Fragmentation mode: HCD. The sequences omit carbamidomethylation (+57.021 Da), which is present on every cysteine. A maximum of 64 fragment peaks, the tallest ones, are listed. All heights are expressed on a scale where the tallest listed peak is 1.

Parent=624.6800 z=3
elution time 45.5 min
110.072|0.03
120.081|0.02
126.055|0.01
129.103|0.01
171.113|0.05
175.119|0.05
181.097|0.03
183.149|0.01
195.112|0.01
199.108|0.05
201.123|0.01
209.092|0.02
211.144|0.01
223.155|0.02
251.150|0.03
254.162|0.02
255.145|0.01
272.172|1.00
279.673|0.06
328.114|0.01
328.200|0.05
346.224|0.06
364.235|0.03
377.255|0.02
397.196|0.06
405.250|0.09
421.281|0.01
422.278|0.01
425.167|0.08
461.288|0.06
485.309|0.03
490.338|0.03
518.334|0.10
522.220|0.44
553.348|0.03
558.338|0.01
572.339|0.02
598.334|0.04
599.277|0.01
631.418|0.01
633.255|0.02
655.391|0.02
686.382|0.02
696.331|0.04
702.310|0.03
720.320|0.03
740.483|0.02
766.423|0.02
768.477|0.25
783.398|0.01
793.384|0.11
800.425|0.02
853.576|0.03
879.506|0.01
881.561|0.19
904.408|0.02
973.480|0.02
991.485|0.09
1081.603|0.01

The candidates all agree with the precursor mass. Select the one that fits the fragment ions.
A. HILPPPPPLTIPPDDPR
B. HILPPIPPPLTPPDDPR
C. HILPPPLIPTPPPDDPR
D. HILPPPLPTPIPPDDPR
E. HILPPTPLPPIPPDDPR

The answer is C. How many b and y ions does each candidate match? 11 for A, 10 for B, 16 for C, 12 for D and 9 for E.

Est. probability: 90%
Annotation:
272.172: y2
522.220: internal-PPPDD
768.477: b7
881.561: b8
793.384: y7
518.334: internal-PPPLI
405.250: internal-LPPP
991.485: y9
425.167: internal-PPDD
279.673: b5++
397.196: y7++
346.224: b3-H2O
461.288: b4
175.119: y1
171.113: internal-PT-CO
199.108: internal-PT
328.200: b6++
696.331: y6
251.150: b2
110.072: imm H
181.097: internal-PT-H2O
364.235: b3
223.155: a2
655.391: b6
973.480: y9-H2O
740.483: a7
254.162: y2-H2O
421.281: internal-ILPP
255.145: y2-NH3
211.144: internal-LP
195.112: internal-PP
599.277: y5
558.338: b5
183.149: internal-LP-CO
328.114: internal-PDD